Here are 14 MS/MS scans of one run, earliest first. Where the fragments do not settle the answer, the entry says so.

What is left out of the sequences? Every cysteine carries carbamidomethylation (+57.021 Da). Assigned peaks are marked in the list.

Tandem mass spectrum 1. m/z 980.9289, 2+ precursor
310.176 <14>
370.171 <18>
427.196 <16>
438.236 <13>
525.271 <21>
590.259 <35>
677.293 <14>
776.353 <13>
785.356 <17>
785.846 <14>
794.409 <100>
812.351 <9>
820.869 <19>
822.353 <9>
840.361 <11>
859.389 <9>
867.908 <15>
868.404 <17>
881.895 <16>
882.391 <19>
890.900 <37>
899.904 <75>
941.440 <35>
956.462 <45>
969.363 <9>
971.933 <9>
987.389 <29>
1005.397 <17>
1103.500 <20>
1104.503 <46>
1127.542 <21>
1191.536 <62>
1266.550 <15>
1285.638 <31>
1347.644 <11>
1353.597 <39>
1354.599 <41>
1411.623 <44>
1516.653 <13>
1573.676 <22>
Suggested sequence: unidentified

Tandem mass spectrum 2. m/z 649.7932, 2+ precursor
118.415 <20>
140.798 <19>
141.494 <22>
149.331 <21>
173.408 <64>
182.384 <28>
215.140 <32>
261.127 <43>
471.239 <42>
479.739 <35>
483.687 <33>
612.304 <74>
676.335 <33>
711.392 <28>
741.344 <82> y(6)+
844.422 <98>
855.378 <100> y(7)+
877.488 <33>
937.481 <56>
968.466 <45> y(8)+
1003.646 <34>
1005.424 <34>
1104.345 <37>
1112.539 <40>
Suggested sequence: DAGSLNGTYMNR
Est. probability: 90%
Intensity explained: 22% | Backbone bonds with an ion: 3 of 11

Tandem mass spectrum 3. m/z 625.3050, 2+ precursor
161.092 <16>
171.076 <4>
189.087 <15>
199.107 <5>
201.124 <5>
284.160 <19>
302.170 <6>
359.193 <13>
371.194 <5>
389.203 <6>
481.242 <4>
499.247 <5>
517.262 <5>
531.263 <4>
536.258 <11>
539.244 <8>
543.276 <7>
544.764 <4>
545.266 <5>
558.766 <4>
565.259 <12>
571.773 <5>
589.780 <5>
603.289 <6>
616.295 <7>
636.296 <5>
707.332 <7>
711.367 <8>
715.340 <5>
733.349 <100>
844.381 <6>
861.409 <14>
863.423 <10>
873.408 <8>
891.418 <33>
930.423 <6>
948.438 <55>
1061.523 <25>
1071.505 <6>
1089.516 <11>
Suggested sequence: no peptide assigned

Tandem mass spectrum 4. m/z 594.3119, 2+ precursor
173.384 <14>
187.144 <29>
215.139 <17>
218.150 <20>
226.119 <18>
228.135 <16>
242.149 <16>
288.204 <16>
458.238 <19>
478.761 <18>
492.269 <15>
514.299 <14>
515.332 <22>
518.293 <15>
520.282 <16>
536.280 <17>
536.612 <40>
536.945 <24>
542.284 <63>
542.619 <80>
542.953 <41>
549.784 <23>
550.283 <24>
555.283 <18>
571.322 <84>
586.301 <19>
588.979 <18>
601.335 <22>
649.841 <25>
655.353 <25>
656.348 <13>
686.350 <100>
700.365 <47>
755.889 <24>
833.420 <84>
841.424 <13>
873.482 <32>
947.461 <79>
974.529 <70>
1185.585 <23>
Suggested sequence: unassigned

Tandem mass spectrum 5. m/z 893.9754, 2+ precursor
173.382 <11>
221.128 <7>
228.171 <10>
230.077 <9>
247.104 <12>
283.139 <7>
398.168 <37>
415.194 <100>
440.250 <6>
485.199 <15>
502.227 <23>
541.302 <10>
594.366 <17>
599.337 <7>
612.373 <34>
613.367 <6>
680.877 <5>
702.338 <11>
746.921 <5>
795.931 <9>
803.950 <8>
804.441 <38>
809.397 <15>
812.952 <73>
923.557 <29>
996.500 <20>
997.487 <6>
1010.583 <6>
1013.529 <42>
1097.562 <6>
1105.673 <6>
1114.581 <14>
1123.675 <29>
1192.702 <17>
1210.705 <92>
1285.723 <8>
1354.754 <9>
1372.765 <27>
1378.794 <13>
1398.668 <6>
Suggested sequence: unidentified

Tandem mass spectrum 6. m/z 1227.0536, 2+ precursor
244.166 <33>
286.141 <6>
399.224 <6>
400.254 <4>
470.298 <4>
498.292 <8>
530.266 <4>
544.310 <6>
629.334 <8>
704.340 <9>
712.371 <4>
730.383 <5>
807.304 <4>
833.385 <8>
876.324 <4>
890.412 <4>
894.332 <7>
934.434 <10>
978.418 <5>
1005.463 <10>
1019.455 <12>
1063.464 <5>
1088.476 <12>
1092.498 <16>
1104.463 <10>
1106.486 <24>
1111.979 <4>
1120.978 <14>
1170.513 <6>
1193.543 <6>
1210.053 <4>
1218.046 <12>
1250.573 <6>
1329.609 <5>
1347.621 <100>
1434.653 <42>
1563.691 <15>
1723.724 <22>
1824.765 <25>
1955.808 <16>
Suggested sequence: no confident match
Some peaks fit a peptide that may have been co-isolated: IVNGIMTCESPGTSATECGSGVPK, 2+, precursor 1226.56. Ions: y(2)+ at 244.166; y(4)+ at 400.254; y(6)+ at 544.310; y(7)+ at 704.340; y(8)+ at 833.385; y(9)+ at 934.434; y(10)+ at 1005.463; y(11)+ at 1092.498; y(12)+ at 1193.543; y(13)+ at 1250.573; y(14)+ at 1347.621; y(15)+ at 1434.653; y(16)+ at 1563.691; y(17)+ at 1723.724; y(18)+ at 1824.765; y(19)+ at 1955.808

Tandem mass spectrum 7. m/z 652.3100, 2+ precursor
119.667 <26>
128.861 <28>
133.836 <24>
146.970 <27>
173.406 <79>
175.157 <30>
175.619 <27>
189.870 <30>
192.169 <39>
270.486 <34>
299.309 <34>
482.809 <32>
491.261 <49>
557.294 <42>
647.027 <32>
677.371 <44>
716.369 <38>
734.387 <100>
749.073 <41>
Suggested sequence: unassigned

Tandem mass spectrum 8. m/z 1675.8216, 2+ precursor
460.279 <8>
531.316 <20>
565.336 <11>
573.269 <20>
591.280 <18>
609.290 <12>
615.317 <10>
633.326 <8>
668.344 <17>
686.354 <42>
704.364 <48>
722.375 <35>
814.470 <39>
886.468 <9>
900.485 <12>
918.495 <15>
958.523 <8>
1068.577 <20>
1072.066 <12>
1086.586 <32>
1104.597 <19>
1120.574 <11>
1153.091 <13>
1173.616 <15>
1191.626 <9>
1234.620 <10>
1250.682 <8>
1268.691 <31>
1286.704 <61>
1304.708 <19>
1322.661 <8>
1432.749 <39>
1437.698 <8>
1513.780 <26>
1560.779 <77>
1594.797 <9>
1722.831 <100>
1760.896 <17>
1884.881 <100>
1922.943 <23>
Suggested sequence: no peptide assigned

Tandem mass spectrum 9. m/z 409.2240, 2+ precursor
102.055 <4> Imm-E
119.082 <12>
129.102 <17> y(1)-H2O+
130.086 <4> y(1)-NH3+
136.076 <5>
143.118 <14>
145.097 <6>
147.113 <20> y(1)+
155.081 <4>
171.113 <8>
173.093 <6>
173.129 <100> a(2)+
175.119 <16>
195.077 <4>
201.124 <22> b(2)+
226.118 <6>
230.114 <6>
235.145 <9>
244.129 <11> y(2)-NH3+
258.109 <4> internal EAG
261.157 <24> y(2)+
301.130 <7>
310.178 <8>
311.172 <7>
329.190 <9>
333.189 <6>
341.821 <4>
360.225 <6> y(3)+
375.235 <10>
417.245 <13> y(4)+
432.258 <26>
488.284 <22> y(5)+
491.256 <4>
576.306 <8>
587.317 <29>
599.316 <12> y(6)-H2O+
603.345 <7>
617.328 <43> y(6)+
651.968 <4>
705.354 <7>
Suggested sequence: SLEAGVNK
Est. probability: 98%
Intensity explained: 57% | Backbone bonds with an ion: 6 of 7

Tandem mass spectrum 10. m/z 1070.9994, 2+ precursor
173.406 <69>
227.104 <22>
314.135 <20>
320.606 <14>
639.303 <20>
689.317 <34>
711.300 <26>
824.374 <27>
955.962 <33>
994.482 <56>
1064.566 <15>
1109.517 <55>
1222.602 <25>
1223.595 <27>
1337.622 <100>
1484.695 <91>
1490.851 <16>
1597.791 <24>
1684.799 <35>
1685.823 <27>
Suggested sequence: no peptide assigned

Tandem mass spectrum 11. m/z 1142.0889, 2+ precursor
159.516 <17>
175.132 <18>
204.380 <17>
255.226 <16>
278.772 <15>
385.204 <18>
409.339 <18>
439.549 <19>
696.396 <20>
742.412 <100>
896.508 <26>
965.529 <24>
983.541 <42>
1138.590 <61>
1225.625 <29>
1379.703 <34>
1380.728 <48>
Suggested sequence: unassigned

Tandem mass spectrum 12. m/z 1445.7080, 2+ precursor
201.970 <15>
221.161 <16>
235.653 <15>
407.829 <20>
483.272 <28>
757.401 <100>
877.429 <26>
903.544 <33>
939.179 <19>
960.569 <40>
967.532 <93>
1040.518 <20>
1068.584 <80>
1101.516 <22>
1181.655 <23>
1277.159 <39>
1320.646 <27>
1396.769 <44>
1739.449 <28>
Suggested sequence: not identified

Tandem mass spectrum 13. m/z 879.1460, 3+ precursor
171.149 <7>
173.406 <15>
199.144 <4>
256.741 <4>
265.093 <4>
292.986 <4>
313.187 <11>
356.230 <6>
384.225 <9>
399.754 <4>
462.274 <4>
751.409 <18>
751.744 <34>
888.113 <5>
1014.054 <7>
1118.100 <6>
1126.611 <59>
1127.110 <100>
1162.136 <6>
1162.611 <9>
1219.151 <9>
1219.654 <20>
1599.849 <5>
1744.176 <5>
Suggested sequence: none found

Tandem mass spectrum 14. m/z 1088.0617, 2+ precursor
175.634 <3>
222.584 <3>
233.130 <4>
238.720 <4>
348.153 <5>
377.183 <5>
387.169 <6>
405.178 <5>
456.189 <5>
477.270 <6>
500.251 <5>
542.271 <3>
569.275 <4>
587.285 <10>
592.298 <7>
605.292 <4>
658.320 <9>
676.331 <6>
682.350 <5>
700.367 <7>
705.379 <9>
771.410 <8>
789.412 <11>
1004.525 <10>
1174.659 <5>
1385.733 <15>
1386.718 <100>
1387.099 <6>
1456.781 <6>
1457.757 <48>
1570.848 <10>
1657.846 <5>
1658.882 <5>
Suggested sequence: not identified
Some peaks fit a peptide that may have been co-isolated: LSGPYSLAPNAVAEVIDTQTK, 2+, precursor 1087.57. Ions: y(4)+ at 477.270; y(5)+ at 592.298; b(6)+ at 605.292; y(6)+ at 705.379; b(8)+ at 789.412; y(9)+ at 1004.525; y(13)+ at 1385.733

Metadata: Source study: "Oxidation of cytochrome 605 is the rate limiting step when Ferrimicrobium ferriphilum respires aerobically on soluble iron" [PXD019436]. Sample: Ferrimicrobium acidiphilum DSM 19497. Cells lysed in 1% SDS with sonication, reduced with TCEP, alkylated with iodoacetamide, chloroform-methanol precipitated, trypsin digested, SepPak cleaned, basic reverse phase fractionated into 12 fractions; nano C18 LC on Orbitrap Fusion, DDA HCD. Sample details: strain: DSM 19497; material: cells. Digestion of the proteins employed trypsin. The instrument in this experiment was Orbitrap Fusion; ions were fragmented by HCD.